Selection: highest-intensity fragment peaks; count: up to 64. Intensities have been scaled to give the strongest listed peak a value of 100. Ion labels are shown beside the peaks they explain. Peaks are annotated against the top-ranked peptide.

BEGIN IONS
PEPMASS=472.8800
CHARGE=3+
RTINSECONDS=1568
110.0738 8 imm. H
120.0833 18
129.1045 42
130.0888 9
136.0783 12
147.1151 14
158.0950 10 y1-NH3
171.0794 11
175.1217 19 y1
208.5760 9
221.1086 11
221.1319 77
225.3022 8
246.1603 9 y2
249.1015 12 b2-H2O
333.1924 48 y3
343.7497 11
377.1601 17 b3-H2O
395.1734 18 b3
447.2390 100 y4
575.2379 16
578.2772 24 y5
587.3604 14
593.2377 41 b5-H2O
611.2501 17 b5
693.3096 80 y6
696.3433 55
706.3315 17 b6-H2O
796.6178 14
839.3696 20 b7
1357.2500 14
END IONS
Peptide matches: {"EHQESLDMNSAR": 0.99}
Modified residues: none
Precursor mass error: +5.8 ppm
Share of listed intensity explained: 57%
Bond coverage: 8 of 11
Source protein: Cytochrome P450 2C18 (CYP2C18, P33260)
Location: 250-261
Species: Homo sapiens
Neutral mass: 1415.618 Da
Order not fixed by the main ion series: E1-Q3, E4-S5

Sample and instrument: Sample organism: Homo sapiens. For digestion, trypsin was used. Method used for fragmentation: HCD.